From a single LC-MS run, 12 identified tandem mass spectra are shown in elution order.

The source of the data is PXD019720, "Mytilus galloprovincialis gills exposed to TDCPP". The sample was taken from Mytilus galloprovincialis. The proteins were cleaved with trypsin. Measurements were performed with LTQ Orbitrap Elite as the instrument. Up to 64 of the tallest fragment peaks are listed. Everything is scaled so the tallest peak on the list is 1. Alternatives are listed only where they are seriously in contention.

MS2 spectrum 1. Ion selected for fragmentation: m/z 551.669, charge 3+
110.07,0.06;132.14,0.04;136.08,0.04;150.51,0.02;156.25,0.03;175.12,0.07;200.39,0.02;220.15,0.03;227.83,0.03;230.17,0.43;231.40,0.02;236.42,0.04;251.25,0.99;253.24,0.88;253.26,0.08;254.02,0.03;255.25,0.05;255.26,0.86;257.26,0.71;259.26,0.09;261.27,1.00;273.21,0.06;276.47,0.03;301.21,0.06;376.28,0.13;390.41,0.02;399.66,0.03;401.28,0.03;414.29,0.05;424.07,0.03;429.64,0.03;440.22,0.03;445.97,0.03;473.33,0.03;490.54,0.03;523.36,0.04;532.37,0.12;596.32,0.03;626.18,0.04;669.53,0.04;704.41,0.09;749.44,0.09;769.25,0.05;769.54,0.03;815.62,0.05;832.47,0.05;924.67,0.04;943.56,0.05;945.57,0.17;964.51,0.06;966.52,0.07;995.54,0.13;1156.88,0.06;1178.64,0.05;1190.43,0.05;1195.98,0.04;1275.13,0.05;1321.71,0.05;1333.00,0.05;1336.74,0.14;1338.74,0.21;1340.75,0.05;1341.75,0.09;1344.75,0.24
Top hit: (tmt)-AK(tmt)YQGDGVK(tmt) - 0.90
Molecular formula: C66[13C]12H128N15[15N]3O20
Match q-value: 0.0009
Precursor neutral mass: 1651.985 Da
Ions assigned: {"y1": 376.28, "y3": 532.37, "y5": 704.41, "y6": 832.47, "y7": 995.54, "b1": 301.21, "a1": 273.21, "immonium Y": 136.08, "whole tag": 230.17}

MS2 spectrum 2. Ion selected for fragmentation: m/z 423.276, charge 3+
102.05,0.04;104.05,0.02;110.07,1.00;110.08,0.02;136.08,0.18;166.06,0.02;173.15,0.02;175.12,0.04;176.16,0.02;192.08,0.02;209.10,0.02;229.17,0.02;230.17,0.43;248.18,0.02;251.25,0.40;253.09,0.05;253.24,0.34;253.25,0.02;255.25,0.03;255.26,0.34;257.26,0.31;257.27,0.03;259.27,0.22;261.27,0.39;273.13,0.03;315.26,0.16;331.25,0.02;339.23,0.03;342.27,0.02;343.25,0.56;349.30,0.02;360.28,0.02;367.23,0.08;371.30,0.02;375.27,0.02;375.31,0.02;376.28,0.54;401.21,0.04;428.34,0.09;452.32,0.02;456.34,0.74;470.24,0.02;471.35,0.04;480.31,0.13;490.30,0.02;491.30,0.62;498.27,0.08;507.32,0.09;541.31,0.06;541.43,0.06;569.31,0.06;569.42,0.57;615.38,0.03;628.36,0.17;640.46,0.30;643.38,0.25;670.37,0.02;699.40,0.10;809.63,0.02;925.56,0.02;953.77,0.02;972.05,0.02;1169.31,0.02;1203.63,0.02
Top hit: (tmt)-LILAHDK(tmt) - 0.99
Molecular formula: C53[13C]8H104N12[15N]2O14
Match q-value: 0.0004
Precursor neutral mass: 1266.806 Da
Ions assigned: {"y1": 376.28, "y2": 491.30, "y3": 628.36, "y4": 699.40, "b1": 343.25, "b2": 456.34, "b3": 569.42, "b4": 640.46, "a1": 315.26, "a2": 428.34, "a3": 541.43, "int AH": 209.10, "int HD": 253.09, "immonium H": 110.07, "whole tag": 230.17}

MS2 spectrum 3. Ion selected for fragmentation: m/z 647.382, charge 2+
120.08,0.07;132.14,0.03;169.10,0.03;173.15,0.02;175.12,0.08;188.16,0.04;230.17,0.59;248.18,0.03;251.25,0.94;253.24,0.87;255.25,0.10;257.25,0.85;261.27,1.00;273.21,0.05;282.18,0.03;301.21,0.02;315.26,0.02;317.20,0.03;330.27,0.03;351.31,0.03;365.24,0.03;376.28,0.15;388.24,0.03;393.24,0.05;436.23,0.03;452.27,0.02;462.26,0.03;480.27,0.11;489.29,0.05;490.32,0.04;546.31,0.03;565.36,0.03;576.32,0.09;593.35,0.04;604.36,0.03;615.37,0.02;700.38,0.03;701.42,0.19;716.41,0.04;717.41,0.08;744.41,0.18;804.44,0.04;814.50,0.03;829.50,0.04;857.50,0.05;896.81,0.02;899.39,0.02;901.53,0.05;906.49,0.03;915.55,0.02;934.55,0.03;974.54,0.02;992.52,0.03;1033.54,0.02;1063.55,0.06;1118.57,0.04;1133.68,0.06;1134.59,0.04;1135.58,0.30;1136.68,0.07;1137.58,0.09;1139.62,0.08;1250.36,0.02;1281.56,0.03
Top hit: (tmt)-YSLPNNK(tmt) - 0.90
Molecular formula: C53[13C]8H98N12[15N]2O16
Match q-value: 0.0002
Precursor neutral mass: 1292.749 Da
Ions assigned: {"y1": 376.28, "y2": 490.32, "y3": 604.36, "y4": 701.42, "y5": 814.50, "y6": 901.53, "b1": 393.24, "b2": 480.27, "b3": 593.35, "b5": 804.44, "b2-18": 462.26, "a1": 365.24, "a2": 452.27, "a3": 565.36, "whole tag": 230.17}
Further peaks fit a co-eluting peptide: (tmt)-ASTSPALFNR/2 at m/z 646.86, with y1 175.12, b2 388.24, y3 436.23, b3 489.29, b4 576.32, y6 717.41, b6 744.41, b7 857.50, y9 992.52

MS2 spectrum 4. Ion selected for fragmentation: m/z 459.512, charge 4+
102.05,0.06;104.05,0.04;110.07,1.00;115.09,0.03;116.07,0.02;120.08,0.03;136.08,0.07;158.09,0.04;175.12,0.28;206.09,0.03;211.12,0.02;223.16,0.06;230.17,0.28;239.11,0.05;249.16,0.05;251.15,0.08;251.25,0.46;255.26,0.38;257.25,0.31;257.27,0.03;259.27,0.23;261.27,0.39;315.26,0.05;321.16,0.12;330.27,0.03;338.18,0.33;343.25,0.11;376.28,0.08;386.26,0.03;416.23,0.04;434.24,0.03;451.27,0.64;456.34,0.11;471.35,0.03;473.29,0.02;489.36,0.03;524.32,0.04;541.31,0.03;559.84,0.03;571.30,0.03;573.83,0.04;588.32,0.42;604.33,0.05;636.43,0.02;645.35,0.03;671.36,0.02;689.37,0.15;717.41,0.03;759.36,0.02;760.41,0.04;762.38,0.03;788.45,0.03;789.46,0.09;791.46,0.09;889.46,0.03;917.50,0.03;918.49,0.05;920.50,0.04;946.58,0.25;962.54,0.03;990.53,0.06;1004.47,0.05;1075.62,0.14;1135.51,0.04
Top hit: (tmt)-LK(tmt)MDEATHLYR - 0.99
Molecular formula: C76[13C]8H137N19[15N]2O22S
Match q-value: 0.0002
Precursor neutral mass: 1834.019 Da
Ions assigned: {"y1": 175.12, "y2": 338.18, "y3": 451.27, "y4": 588.32, "y5": 689.37, "y6": 760.41, "y7": 889.46, "y8": 1004.47, "y9": 1135.51, "b1": 343.25, "b4": 946.58, "b5": 1075.62, "b6(2+)": 573.83, "y1-17": 158.09, "y2-17": 321.16, "y3-17": 434.24, "y4-17": 571.30, "y5-18": 671.36, "a1": 315.26, "int TH-28": 211.12, "int HL-28": 223.16, "int TH": 239.11, "int HL": 251.15, "int K(tmt)MD": 604.33, "immonium E": 102.05, "immonium M": 104.05, "immonium H": 110.07, "immonium Y": 136.08, "whole tag": 230.17}

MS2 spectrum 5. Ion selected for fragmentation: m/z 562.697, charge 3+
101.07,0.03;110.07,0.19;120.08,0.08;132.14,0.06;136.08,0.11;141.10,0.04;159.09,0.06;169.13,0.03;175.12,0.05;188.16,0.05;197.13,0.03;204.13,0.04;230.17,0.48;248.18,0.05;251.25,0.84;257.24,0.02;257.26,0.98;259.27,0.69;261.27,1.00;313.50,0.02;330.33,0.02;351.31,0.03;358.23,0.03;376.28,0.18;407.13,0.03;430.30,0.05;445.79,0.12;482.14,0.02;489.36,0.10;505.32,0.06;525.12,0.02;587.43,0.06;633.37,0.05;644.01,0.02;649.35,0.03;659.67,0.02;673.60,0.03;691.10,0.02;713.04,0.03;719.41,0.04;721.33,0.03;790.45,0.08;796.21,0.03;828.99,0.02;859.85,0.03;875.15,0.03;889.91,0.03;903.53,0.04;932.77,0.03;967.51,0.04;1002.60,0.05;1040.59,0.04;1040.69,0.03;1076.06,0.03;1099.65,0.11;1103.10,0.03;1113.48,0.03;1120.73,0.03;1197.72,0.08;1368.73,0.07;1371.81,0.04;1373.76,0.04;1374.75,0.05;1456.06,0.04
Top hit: (tmt)-K(tmt)PVLADDIK(tmt) - 0.90
Molecular formula: C69[13C]12H139N14[15N]3O20
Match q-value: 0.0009
Precursor neutral mass: 1685.069 Da
Ions assigned: {"y1": 376.28, "y2": 489.36, "y4": 719.41, "y5": 790.45, "y6": 903.53, "y7": 1002.60, "y8": 1099.65, "b1": 587.43, "b7": 1197.72, "whole tag": 230.17}

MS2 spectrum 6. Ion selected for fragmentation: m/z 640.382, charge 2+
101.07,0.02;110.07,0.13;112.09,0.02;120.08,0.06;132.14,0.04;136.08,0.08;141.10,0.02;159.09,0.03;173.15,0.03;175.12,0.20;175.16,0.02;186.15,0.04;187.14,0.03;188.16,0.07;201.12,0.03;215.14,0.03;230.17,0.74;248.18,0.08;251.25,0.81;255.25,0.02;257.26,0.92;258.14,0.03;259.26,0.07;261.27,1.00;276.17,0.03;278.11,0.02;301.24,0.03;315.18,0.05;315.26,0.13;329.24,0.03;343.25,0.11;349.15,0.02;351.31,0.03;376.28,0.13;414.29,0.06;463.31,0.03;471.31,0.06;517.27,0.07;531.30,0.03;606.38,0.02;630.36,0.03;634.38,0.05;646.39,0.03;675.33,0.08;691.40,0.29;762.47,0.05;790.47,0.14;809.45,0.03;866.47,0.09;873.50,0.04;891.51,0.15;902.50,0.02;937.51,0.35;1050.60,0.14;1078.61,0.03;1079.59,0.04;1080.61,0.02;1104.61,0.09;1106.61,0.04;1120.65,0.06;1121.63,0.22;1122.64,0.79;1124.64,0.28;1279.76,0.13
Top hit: (tmt)-IAGYGVTITR - 0.99
Molecular formula: C55[13C]4H99N14[15N]O16
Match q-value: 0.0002
Precursor neutral mass: 1278.749 Da
Ions assigned: {"y1": 175.12, "y2": 276.17, "y6": 646.39, "y7": 809.45, "y8": 866.47, "y9": 937.51, "b1": 343.25, "b2": 414.29, "b3": 471.31, "b4": 634.38, "b5": 691.40, "b6": 790.47, "b7": 891.51, "b7-18": 873.50, "a1": 315.26, "a4": 606.38, "a6": 762.47, "precursor": 1279.76, "int GVT": 258.14, "int GYG": 278.11, "int AGYG": 349.15, "immonium R-17": 112.09, "immonium Y": 136.08, "whole tag": 230.17}

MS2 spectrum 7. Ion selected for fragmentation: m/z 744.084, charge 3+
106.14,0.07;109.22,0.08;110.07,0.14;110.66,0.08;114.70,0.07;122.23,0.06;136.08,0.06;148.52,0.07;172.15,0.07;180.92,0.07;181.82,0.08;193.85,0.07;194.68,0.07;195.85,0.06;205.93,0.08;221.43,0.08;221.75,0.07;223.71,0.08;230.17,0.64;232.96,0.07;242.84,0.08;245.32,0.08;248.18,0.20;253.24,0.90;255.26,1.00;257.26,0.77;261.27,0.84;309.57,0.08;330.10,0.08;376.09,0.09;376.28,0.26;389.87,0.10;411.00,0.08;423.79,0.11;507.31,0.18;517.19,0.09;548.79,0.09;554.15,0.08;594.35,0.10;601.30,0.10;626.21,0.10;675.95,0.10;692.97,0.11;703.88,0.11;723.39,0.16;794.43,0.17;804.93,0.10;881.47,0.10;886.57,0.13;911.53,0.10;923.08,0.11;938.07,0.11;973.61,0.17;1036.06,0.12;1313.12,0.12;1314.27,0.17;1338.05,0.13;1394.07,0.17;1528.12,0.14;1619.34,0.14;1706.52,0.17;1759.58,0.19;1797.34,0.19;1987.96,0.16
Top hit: (tmt)-K(tmt)LADSFQTSAESMK(tmt) - 0.90
Molecular formula: C89[13C]12H167N20[15N]3O30S
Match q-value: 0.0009
Precursor neutral mass: 2229.230 Da
Ions assigned: {"y1": 376.28, "y2": 507.31, "y3": 594.35, "y4": 723.39, "y5": 794.43, "y6": 881.47, "b4": 886.57, "b5": 973.61, "whole tag": 230.17}

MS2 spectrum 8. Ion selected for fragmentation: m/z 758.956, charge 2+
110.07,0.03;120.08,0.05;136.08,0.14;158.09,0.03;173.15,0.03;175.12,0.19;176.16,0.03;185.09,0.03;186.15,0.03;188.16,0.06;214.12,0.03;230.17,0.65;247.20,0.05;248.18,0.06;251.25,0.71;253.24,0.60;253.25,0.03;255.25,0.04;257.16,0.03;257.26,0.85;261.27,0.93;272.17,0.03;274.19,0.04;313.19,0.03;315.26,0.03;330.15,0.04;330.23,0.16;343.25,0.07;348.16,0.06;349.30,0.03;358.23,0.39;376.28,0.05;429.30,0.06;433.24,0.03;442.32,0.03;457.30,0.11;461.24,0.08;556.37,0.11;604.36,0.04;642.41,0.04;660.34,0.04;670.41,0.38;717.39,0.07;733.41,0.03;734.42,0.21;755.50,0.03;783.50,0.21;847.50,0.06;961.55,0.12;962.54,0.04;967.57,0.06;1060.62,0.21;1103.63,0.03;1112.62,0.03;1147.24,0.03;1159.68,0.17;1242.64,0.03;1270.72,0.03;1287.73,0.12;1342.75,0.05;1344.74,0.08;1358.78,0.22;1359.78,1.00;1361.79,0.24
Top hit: (tmt)-QVVNIPSYIVR - 0.99
Molecular formula: C67[13C]4H118N17[15N]O18
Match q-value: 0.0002
Precursor neutral mass: 1515.897 Da
Ions assigned: {"y1": 175.12, "y2": 274.19, "y6": 734.42, "y7": 847.50, "y8": 961.55, "y9": 1060.62, "y10": 1159.68, "b1": 358.23, "b2": 457.30, "b3": 556.37, "b4": 670.41, "b5": 783.50, "b7": 967.57, "y1-17": 158.09, "y2-17": 257.16, "y6-17": 717.39, "b8-18": 1112.62, "a1": 330.23, "a2": 429.30, "a4": 642.41, "a5": 755.50, "int VVN": 313.19, "int PSY-18": 330.15, "int PSY": 348.16, "int IPSY": 461.24, "immonium Y": 136.08, "whole tag": 230.17}

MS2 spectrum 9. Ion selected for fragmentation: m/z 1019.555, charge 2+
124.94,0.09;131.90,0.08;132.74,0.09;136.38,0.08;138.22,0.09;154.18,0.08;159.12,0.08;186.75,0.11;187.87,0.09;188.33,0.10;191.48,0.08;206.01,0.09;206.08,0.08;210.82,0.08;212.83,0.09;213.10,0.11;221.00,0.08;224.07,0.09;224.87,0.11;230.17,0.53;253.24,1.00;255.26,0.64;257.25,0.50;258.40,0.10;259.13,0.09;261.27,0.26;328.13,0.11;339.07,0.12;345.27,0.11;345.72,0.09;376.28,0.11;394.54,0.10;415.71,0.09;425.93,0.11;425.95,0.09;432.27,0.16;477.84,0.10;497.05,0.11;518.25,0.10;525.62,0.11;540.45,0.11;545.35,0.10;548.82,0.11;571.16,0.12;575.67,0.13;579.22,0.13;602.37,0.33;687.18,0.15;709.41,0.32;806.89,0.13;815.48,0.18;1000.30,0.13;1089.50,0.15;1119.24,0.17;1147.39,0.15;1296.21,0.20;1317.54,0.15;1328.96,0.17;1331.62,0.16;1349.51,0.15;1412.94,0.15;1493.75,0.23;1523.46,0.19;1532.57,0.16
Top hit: (tmt)-TTIGVNVNWDGFEK(tmt) - 0.90
Molecular formula: C87[13C]8H146N20[15N]2O27
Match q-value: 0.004
Precursor neutral mass: 2037.095 Da
Ions assigned: {"y1": 376.28, "y4": 709.41, "y11": 1493.75, "b2": 432.27, "b3": 545.35, "b4": 602.37, "b6": 815.48, "whole tag": 230.17}

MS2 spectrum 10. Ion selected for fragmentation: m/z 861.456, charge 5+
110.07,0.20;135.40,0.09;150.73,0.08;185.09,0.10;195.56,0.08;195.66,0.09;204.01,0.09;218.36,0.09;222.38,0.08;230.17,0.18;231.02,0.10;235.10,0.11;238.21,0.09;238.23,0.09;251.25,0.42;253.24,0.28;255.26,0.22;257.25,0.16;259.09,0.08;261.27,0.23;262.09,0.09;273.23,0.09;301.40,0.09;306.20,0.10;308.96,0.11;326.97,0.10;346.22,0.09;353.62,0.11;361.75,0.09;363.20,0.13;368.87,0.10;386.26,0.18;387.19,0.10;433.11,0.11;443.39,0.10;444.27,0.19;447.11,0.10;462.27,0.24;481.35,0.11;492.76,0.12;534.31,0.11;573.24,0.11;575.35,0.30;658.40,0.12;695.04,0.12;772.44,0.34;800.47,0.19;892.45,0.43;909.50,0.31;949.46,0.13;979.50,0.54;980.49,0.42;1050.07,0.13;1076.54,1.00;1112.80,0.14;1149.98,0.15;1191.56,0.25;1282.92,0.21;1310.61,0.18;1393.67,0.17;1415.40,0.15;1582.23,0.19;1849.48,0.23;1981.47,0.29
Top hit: (tmt)-VDTINHPK(tmt)PDFGDISK(tmt)LDFGDIDPSGEMIVSTR - 0.90
Molecular formula: C182[13C]12H307N44[15N]3O60S
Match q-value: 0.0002
Precursor neutral mass: 4302.244 Da
Ions assigned: {"y3": 363.20, "y4": 462.27, "y5": 575.35, "y8": 892.45, "y9": 979.50, "y10": 1076.54, "y11": 1191.56, "b2": 444.27, "b4": 658.40, "b5": 772.44, "b6": 909.50, "immonium H": 110.07, "whole tag": 230.17}

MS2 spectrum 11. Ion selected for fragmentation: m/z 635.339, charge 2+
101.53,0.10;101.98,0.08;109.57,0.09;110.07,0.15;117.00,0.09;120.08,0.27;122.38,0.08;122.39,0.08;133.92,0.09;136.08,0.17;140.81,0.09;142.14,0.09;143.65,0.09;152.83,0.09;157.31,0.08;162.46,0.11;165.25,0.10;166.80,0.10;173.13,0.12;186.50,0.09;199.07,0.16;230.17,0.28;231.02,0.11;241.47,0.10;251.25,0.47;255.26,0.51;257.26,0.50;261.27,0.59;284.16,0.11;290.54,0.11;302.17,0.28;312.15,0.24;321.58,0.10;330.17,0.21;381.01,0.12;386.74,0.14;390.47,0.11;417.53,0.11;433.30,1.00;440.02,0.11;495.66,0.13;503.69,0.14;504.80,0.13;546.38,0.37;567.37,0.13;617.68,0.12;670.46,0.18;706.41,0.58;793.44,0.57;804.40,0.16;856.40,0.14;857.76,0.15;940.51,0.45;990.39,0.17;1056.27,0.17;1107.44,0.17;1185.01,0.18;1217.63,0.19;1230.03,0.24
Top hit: (ac)-SSLFSC(cam)LGK(tmt) - 0.99
Molecular formula: C53[13C]4H93N12[15N]O17S
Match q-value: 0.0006
Precursor neutral mass: 1268.663 Da
Ions assigned: {"y2": 433.30, "y3": 546.38, "y4": 706.41, "y5": 793.44, "y6": 940.51, "b3": 330.17, "b2-18": 199.07, "b3-18": 312.15, "a3": 302.17, "immonium F": 120.08, "whole tag": 230.17}

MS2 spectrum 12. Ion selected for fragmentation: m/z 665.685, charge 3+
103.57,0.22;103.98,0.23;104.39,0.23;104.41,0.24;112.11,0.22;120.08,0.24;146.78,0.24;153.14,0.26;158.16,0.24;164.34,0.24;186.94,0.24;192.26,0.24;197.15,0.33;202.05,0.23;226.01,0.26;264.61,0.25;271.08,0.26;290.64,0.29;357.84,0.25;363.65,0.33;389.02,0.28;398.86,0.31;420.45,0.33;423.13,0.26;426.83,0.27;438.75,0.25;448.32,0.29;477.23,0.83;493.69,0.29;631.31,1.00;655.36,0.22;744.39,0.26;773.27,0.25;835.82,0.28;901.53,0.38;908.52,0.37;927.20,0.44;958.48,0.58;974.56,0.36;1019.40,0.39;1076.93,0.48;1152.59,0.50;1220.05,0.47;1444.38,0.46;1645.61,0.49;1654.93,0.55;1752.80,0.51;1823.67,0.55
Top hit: (tmt)-SC(cam)PGIVDEFLTSVVSR - 0.90
Molecular formula: C84[13C]4H144N21[15N]O28S
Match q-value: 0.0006
Precursor neutral mass: 1994.033 Da
Ions assigned: {"y8": 908.52, "y10": 1152.59, "b2": 477.23, "b4": 631.31, "b5": 744.39, "b7": 958.48, "immonium F": 120.08}